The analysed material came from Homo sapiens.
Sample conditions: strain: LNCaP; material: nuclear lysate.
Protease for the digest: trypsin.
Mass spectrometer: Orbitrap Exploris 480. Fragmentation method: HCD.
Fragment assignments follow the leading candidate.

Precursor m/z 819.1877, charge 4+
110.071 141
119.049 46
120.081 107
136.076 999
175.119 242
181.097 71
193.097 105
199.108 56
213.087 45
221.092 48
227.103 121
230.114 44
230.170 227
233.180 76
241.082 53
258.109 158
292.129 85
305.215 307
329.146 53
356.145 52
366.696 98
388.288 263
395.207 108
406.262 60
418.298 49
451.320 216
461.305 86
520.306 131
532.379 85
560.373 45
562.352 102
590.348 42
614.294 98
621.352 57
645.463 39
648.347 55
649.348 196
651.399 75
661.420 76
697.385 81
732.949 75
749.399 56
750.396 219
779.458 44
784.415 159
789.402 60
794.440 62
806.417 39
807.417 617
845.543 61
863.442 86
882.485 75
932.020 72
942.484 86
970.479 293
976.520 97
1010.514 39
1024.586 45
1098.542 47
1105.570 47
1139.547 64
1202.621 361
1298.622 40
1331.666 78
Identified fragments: 136.076 -> imm Y, 175.119 -> y(1), 193.097 -> internal GY-CO, 199.108 -> internal EP-CO, 221.092 -> internal GY, 227.103 -> internal EP, 230.114 -> internal QE-CO, 258.109 -> internal QE, 292.129 -> internal YQ, 305.215 -> tag ion, 329.146 -> internal QEA, 356.145 -> internal EPE, 406.262 -> b(1), 520.306 -> b(2), 532.379 -> internal VK(tmtpro), 562.352 -> internal K(tmtpro)E, 621.352 -> a(3), 645.463 -> internal IVK(tmtpro), 648.347 -> y(5), 649.348 -> b(3), 661.420 -> internal VK(tmtpro)E, 749.399 -> y(6), 750.396 -> b(4), 789.402 -> b(5)-H2O, 807.417 -> b(5), 863.442 -> y(7), 882.485 -> y(12)(2+), 932.020 -> y(13)(2+), 942.484 -> a(6), 970.479 -> b(6), 976.520 -> y(8), 1098.542 -> b(7), 1105.570 -> y(9), 1202.621 -> y(10), 1298.622 -> b(9), 1331.666 -> y(11)
Rank 1: (tmtpro)-TNETGYQEAIVK(tmtpro)EPEINTTLQMR
Certainty: 99%
Mods: a TMTpro tag on the N-terminus and a TMTpro tag on K12; Chemical formula: C129[13C]14H235N33[15N]4O47S; Calculated monoisotopic mass: 3272.7208 Da; Backbone bonds with an ion: 18 of 22; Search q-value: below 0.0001; Measured neutral mass: 3272.722 Da